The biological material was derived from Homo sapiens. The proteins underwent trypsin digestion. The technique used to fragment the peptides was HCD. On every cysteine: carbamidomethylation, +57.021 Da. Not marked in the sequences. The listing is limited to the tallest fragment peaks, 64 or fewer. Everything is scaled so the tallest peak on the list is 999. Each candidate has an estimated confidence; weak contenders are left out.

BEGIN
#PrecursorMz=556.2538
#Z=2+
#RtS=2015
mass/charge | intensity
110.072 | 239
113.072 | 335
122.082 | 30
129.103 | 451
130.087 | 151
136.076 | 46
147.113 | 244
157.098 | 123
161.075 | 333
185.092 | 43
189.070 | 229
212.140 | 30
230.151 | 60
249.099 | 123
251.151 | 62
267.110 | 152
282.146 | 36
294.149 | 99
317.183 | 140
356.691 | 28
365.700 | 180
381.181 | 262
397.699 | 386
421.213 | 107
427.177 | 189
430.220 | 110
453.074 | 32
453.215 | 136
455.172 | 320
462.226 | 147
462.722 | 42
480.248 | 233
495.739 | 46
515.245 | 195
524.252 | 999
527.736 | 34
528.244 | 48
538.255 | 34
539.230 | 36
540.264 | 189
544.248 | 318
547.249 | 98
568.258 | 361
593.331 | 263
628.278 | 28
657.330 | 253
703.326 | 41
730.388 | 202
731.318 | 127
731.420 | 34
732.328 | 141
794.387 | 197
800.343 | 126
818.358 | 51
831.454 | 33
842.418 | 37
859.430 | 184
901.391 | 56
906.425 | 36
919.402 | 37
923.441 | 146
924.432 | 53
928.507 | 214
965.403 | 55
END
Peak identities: 147.113 is y1 +K, 294.149 is y2 +M[Oxidation], 381.181 is y3 +S, 544.248 is y4 +Y, 657.330 is y5 +L, 794.387 is y6 +H, 397.699 is y6 2+, 923.441 is y7 +E, 462.226 is y7 2+, 527.736 is y8 2+ +M, 189.070 is b2 +GM, 455.172 is b4 +EH, 568.258 is b5 +L, 731.318 is b6 +Y, 818.358 is b7 +S, 965.403 is b8 +M[Oxidation], 129.103 is y1-H2O, 130.087 is y1-NH3, 230.151 is y2-CH4SO, 317.183 is y3-CH4SO, 480.248 is y4-CH4SO, 593.331 is y5-CH4SO, 730.388 is y6-CH4SO, 365.700 is y6-CH4SO 2+, 859.430 is y7-CH4SO, 430.220 is y7-CH4SO 2+, 453.215 is y7-H2O 2+, 495.739 is y8-CH4SO 2+, 800.343 is b7-H2O, 901.391 is b8-CH4SO, 161.075 is a2, 427.177 is a4, 540.264 is a5, 703.326 is a6, 524.252 is precursor-CH4SO 2+, 547.249 is precursor-H2O 2+, 249.099 is int. EH-H2O, 251.151 is int. HL, 267.110 is int. EH, 110.072 is H immonium, 136.076 is Y immonium
Candidate sequences:
#1 GMEHLYSM[Oxidation]K (almost certain, 99%)
Mods: oxidation on M8; Formula: C47H74N12O15S2; Theoretical neutral mass: 1110.4838 Da; Precursor mass error: +8.3 ppm; Bonds covered: 8 of 8; Protein: Estrogen receptor (ESR1, P03372); Position in protein: 521-529; Neutral mass: 1110.493 Da; Residues the ladder does not order: none